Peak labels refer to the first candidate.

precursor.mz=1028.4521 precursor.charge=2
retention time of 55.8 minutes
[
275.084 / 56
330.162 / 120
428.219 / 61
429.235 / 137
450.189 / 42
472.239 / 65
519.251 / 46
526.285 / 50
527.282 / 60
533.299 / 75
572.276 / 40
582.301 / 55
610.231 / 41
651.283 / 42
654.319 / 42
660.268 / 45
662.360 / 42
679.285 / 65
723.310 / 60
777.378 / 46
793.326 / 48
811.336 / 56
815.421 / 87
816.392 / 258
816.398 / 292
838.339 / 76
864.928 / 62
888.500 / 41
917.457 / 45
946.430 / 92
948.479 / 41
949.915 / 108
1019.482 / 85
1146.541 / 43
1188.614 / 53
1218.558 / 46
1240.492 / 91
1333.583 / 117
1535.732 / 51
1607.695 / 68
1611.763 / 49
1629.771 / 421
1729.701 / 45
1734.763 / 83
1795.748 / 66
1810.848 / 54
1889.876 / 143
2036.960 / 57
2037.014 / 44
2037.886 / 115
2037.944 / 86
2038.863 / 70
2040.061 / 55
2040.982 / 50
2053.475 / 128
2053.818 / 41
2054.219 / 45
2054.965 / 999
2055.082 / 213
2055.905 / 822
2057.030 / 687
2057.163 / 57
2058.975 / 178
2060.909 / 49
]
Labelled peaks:
572.28	y4
816.39	y6
1218.56	y9
1333.58	y10
1734.76	y13
610.23	b5
723.31	b6
838.34	b7
1240.49	b10
Possible peptides: {"ASYQC[Carbamidomethyl]LDC[Carbamidomethyl]LEPFDYFK": "fairly high, 90%"}
Modifications: carbamidomethylation on C5 and carbamidomethylation on C8
Molecular formula: C93H130N20O29S2
Monoisotopic mass: 2054.8754 Da
Share of listed intensity explained: 11%
Bonds covered: 6 of 15
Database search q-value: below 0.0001
Species: Chryseobacterium nematophagum

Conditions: The sample was prepared from Chryseobacterium nematophagum. enzyme=trypsin. Spectra were acquired on timsTOF HT.